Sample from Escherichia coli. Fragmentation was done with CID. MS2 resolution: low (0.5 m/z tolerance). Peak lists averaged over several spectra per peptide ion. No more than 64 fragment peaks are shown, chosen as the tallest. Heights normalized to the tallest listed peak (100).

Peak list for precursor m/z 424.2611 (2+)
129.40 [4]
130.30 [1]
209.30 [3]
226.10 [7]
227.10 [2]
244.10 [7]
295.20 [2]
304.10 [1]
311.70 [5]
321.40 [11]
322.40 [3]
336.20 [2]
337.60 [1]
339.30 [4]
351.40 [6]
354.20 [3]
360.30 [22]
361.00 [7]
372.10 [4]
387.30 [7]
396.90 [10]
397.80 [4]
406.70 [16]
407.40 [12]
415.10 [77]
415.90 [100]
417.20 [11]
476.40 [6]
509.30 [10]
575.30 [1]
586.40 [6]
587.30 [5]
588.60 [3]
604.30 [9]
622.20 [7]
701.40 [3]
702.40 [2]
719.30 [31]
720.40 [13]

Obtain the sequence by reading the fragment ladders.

The precursor at m/z 424.2611 with charge 2+ has a neutral mass of 846.508 Da.

y series (read from the C-terminus; start 19.018, water plus a proton):
y2 244.10: +225.08 = maybe K/Q + P; order not shown
y3 372.10: +128.00 = K/Q
y4 509.30: +137.20 = H
y5 622.20: +112.90 = L/I
y6 719.30: +97.10 = P
Remaining mass between the last y ion and MH+: 128.21 = K/Q

b series from the N-terminal end, starting value H+ (1.007):
b ion 339.30: +338.29 = an open gap
b ion 476.40: +137.10 = H
b ion 604.30: +127.90 = K/Q
b ion 701.40: +97.10 = P
Remaining mass between the last b ion and MH+ - H2O: 128.10 = K/Q

The matched peptide reads KPLHQPK and has a calculated mass of 846.508 Da. Telling L from I or K from Q takes more than these masses.

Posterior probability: 99%
Assigned peaks:
244.10	y2+
311.70	y5++
321.40	b3-H2O+
339.30	b3+
354.20	y3-H2O+
360.30	y6++
372.10	y3+
415.10	prec-H2O++
476.40	b4+
509.30	y4+
586.40	b5-H2O+
604.30	b5+
622.20	y5+
701.40	b6+
719.30	y6+
720.40	y6+ M+1